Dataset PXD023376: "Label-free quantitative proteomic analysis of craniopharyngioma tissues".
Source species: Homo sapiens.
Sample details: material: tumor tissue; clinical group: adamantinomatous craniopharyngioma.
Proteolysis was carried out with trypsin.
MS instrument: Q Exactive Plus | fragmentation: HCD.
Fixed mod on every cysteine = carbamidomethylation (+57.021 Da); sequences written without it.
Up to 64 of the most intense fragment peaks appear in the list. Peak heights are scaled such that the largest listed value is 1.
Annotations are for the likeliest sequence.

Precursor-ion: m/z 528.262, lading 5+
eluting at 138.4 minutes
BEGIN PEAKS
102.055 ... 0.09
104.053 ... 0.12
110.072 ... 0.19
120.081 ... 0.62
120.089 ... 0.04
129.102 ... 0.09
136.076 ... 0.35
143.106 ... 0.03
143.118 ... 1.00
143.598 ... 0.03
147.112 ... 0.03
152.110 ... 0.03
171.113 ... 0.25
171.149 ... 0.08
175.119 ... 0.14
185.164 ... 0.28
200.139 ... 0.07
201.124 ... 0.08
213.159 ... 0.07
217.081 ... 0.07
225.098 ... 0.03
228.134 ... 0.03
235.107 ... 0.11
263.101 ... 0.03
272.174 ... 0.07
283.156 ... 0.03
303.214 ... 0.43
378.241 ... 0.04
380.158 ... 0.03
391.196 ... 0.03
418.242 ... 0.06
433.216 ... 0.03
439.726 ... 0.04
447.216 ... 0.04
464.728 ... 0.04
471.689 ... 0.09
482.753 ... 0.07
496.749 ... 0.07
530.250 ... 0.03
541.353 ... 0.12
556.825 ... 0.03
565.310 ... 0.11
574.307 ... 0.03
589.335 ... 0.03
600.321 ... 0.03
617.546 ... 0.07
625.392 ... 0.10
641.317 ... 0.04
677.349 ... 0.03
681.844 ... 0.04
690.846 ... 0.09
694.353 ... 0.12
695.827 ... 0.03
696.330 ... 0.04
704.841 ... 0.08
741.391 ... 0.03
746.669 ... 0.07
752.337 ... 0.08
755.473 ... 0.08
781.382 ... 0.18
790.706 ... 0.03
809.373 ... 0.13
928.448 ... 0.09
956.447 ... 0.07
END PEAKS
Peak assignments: 175.119 y1+; 303.214 y2+; 152.110 y2++; 418.242 y3+; 565.310 y4+; 283.156 y4++; 694.353 y5+; 781.382 y6+; 391.196 y6++; 928.448 y7+; 464.728 y7++; 530.250 y8++; 752.337 y12++; 809.373 y13++; 171.113 b2+; 143.598 y2-NH3++; 589.335 b6-H2O+; 143.118 a2+; 185.164 int(VL-CO); 200.139 int(NL-CO); 201.124 int(LS); 213.159 int(VL); 217.081 int(SE); 225.098 int(SH); 228.134 int(NL); 235.107 int(FS); 263.101 int(FD); 102.055 immonium E; 104.053 immonium M; 110.072 immonium H; 120.081 immonium F; 136.076 immonium Y
ID: AVVLSHYIHNLS[+27.9949]SEMFSEFDKR - low; alternatively AVVLSHYIHNLSS[+27.9949]EMFSEFDKR - low
Source protein: Prolactin (PRL, P01236); Location: 50-71; Species: Homo sapiens; Precursor neutral mass: 2636.274 Da